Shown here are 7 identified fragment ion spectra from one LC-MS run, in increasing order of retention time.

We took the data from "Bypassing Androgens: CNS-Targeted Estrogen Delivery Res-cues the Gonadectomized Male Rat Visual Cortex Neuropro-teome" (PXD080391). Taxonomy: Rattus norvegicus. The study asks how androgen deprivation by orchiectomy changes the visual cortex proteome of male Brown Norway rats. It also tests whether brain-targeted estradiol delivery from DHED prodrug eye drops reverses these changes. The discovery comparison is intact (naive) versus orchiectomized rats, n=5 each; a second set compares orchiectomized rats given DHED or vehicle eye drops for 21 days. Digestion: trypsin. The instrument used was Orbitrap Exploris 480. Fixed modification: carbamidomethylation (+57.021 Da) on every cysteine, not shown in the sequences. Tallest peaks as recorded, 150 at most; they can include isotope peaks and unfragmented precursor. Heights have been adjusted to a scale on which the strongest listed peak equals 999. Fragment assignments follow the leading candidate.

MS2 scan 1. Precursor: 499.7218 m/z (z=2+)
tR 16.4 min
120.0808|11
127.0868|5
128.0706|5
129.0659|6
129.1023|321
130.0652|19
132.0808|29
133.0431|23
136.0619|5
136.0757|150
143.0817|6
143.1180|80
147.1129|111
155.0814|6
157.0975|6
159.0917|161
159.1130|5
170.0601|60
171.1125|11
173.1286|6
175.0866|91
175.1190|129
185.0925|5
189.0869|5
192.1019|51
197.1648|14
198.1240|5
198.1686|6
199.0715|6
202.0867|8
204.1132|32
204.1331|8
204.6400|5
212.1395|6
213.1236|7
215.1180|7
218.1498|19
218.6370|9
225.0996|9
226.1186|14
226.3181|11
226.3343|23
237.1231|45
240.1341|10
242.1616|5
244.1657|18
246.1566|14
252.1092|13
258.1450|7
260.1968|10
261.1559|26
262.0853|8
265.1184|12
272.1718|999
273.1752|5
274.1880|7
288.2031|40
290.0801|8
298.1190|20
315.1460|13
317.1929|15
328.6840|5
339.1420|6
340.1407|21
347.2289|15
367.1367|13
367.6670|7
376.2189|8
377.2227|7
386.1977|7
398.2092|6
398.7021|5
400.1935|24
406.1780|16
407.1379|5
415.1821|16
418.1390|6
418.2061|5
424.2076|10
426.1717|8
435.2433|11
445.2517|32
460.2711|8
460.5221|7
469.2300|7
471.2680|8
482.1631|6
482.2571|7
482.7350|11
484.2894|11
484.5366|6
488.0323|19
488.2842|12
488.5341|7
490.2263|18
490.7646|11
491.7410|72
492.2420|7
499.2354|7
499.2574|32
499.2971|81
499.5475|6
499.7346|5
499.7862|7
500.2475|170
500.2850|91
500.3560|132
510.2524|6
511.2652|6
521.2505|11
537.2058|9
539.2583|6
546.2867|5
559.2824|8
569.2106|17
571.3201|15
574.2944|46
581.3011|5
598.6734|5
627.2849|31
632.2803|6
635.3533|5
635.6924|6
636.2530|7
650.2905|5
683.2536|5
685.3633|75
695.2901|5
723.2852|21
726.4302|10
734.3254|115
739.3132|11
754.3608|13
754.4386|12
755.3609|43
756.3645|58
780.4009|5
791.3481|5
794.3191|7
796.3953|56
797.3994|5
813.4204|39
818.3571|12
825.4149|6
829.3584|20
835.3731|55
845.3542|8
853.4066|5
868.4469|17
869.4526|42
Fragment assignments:
175.1190: y_1
246.1566: y_2
317.1929: y_3
445.2517: y_4
574.2944: y_5
734.3254: y_6
367.6670: y_6²⁺
835.3731: y_7
265.1184: b_2
407.1379: b_3-H2O
237.1231: a_2
133.0431: immonium C(cam)
136.0757: immonium Y
Suggested sequence: YTCEQAAR
Probability correct: 0.99

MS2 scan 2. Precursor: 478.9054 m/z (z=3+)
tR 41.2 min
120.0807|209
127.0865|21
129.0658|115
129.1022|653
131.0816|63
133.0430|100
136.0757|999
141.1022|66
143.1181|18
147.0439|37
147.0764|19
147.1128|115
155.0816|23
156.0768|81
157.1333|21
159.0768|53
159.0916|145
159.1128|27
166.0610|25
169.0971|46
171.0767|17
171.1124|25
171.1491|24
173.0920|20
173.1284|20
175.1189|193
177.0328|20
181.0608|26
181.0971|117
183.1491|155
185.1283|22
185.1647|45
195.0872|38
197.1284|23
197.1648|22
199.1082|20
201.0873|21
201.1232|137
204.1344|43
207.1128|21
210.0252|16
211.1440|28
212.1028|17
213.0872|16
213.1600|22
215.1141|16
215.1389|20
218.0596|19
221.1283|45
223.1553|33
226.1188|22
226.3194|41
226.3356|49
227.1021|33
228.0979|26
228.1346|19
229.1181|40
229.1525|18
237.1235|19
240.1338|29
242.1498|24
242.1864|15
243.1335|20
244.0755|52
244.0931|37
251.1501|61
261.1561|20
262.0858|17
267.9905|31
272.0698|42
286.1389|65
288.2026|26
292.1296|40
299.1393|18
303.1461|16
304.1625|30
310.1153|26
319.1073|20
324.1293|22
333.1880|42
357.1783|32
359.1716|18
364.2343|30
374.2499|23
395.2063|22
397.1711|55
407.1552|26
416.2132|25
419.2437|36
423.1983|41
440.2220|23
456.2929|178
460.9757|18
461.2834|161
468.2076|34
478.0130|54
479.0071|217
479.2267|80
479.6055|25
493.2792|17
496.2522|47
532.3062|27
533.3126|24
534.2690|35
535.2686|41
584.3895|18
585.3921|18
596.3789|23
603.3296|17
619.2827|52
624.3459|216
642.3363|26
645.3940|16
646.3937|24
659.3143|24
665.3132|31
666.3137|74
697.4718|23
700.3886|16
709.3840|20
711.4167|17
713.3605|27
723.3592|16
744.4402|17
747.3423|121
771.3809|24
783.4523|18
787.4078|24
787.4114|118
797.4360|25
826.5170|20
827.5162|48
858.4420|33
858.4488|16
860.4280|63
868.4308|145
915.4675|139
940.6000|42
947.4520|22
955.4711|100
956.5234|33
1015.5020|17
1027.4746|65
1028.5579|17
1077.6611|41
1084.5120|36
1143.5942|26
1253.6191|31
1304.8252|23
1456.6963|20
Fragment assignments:
147.1128: y_1
374.2499: y_3
461.2834: y_4
624.3459: y_5
787.4114: y_6
858.4420: y_7
915.4675: y_8
1028.5579: y_9
292.1296: b_2
407.1552: b_3
129.1022: y_1-H2O
304.1625: y_5-NH3²⁺
1253.6191: y_11-H2O
242.1498: internal-LGA
286.1389: internal-DLG
357.1783: internal-QDL
136.0757: immonium Y
Suggested sequence: YQDLGAYYSARK
Probability correct: 0.99
Apparently also in the isolation window: TGCTFPEKPNFH, 3+, precursor 478.89. Ions: y_1 156.0768, b_2 159.0768, y_2 303.1461, b_3 319.1073, y_5 642.3363, y_6 771.3809, y_7 868.4308, y_8 1015.5020

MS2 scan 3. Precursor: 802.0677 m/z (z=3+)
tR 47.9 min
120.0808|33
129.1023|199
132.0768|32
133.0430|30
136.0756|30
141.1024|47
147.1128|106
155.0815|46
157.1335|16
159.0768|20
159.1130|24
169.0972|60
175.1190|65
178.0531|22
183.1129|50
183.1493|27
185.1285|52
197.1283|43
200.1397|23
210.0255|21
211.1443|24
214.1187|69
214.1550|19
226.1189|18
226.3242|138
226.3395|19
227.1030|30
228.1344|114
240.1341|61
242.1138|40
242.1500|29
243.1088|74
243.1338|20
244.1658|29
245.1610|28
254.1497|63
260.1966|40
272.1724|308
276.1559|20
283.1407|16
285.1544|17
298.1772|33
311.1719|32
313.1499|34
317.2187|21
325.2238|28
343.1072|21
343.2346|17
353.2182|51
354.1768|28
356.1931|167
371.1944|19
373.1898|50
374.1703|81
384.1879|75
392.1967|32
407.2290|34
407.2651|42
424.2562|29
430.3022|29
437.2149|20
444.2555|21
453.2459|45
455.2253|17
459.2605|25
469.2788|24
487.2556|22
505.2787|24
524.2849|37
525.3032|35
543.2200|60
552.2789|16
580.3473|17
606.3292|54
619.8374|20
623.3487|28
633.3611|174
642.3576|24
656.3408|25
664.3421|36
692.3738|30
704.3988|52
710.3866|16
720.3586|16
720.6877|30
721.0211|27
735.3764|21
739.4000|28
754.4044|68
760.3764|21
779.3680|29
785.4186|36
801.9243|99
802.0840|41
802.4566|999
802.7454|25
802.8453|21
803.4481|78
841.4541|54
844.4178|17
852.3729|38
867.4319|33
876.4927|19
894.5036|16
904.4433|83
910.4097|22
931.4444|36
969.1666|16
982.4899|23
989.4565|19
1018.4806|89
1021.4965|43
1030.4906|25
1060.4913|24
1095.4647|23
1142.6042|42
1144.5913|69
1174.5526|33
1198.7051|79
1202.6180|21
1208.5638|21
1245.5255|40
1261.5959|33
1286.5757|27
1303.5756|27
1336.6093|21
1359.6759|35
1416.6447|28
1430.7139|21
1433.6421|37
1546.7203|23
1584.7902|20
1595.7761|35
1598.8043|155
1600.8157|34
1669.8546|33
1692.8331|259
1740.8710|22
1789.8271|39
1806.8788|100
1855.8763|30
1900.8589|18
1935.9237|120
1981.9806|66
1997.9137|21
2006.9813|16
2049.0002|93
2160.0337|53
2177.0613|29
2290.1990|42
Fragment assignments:
147.1128: y_1
260.1966: y_2
407.2651: y_3
633.3611: y_5
704.3988: y_6
841.4541: y_7
1595.7761: y_13
1692.8331: y_14
1806.8788: y_15
1935.9237: y_16
2049.0002: y_17
2177.0613: y_18
228.1344: b_2
356.1931: b_3
469.2788: b_4
129.1023: y_1-H2O
2160.0337: y_18-NH3
1430.7139: b_12-H2O
1546.7203: b_13-NH3
200.1397: a_2
371.1944: internal-QLE
374.1703: internal-PEF
437.2149: internal-NPPQ
487.2556: internal-PEFI
120.0808: immonium F
Suggested sequence: LNQLENPPQREEDHAPEFIK
Probability correct: 0.99

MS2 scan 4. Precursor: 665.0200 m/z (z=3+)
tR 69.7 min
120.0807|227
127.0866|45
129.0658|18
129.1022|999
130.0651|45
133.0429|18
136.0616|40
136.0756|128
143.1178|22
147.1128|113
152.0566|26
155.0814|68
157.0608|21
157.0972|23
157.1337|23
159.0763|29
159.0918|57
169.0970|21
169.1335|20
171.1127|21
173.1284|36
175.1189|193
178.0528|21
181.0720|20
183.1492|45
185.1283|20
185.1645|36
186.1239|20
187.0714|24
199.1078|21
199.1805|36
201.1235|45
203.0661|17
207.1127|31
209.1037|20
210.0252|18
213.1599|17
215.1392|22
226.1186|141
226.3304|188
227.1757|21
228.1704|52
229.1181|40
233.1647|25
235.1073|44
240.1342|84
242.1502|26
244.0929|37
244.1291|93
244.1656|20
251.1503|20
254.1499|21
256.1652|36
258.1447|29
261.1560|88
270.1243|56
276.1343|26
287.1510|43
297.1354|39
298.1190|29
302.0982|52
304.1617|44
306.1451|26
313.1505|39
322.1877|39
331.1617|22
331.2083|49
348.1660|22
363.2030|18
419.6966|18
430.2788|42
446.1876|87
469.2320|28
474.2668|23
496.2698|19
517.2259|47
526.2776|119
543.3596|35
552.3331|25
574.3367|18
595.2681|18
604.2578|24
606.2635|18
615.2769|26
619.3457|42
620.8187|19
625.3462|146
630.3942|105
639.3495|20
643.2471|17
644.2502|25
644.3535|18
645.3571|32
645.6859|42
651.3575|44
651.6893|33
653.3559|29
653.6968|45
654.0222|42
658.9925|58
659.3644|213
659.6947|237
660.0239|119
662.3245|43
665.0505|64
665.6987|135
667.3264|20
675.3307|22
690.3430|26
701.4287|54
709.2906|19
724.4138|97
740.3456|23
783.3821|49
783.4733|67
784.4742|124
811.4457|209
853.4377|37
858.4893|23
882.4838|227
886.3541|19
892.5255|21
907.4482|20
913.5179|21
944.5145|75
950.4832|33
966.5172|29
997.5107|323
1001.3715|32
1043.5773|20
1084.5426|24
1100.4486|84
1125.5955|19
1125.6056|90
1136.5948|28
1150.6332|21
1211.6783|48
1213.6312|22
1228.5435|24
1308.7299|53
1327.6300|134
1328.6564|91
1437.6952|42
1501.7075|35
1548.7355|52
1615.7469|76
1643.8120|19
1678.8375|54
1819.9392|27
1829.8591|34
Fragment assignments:
175.1189: y_1
331.2083: y_3
430.2788: y_4
543.3596: y_5
630.3942: y_6
701.4287: y_7
944.5145: y_9
1043.5773: y_10
1211.6783: y_12
1308.7299: y_13
159.0763: b_2
258.1447: b_3
950.4832: b_10
240.1342: b_3-H2O
667.3264: b_7-H2O
133.0429: immonium C(cam)
Suggested sequence: GTVLCGPPPAVENASLVGVR
Probability correct: 0.90
Apparently also in the isolation window: QWLQEIDRYASENVNK, 3+, precursor 665.00. Ions: y_1 147.1128, y_2 261.1560, y_4 474.2668, y_6 690.3430, y_12 1437.6952, y_14 1678.8375

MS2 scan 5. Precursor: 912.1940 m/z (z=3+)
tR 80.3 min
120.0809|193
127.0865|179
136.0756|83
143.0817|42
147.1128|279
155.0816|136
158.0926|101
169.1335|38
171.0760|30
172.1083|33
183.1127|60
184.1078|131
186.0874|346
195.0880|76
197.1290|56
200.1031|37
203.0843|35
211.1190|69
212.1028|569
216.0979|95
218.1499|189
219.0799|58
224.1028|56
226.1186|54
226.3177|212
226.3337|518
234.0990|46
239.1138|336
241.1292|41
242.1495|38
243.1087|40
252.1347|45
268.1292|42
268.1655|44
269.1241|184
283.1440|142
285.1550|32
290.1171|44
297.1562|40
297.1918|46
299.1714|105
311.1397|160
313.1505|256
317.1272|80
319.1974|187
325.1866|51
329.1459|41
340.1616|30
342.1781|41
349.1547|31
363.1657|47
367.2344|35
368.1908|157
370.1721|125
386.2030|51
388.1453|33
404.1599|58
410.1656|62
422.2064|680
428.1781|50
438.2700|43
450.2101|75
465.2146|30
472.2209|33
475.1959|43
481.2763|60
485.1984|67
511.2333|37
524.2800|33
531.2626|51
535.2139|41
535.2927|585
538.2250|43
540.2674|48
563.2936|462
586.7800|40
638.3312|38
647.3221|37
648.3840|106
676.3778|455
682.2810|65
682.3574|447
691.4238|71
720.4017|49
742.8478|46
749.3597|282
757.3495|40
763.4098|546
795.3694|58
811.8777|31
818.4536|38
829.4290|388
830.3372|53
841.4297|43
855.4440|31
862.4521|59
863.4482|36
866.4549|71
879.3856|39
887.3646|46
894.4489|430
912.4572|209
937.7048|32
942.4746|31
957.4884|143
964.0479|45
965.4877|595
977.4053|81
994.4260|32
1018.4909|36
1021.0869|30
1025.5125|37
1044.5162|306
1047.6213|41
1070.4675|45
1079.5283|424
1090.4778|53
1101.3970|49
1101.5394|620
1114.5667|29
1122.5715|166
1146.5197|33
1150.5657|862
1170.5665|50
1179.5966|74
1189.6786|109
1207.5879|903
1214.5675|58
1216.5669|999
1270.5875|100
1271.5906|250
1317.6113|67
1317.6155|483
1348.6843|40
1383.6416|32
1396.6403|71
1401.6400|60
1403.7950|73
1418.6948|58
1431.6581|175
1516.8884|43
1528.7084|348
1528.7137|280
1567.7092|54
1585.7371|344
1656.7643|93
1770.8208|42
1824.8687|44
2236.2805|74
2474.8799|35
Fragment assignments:
691.4238: y_6
1189.6786: y_11
1403.7950: y_13
1516.8884: y_14
964.0479: y_19²⁺
2236.2805: y_22
186.0874: b_2
299.1714: b_3
386.2030: b_4
368.1908: b_4-H2O
481.2763: b_5-H2O
158.0926: a_2
Suggested sequence: NAISLPVIGGPQALTLPTTQAPPKPPR
Probability correct: 0.90
Apparently also in the isolation window: YFLQGMGYIPSASMTR, 2+, precursor 911.44. Ions: b_2 311.1397, y_7 749.3597, y_9 1025.5125, b_10 1170.5665, y_12 1270.5875

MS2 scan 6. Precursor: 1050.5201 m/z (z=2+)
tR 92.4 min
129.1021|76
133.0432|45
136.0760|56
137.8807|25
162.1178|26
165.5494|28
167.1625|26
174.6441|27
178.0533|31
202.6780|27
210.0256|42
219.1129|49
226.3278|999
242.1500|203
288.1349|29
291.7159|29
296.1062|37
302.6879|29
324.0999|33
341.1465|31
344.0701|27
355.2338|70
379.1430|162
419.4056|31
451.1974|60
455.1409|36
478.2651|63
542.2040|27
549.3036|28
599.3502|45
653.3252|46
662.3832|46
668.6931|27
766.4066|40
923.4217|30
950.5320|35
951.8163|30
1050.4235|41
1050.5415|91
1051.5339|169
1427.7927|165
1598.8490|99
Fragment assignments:
478.2651: y_4
549.3036: y_5
662.3832: y_6
1427.7927: y_14
219.1129: b_2
379.1430: b_3
542.2040: b_4
129.1021: y_1-H2O
341.1465: internal-PAGD
355.2338: internal-QLL
455.1409: internal-CYM
133.0432: immonium C(cam)
136.0760: immonium Y
Suggested sequence: AFCYMPAGDAQLLLAPSFK
Probability correct: 0.90

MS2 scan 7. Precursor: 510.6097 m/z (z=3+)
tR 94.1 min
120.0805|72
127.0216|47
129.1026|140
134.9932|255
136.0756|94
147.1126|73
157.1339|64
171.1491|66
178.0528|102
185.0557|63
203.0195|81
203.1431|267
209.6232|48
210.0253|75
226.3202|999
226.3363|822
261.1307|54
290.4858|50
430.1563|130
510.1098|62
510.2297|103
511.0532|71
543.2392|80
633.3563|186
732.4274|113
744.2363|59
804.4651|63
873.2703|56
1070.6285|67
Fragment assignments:
147.1126: y_1
633.3563: y_6
732.4274: y_7
430.1563: b_5
543.2392: b_6
129.1026: y_1-H2O
Suggested sequence: DDGAAILAAVSSIAQK
Probability correct: 0.90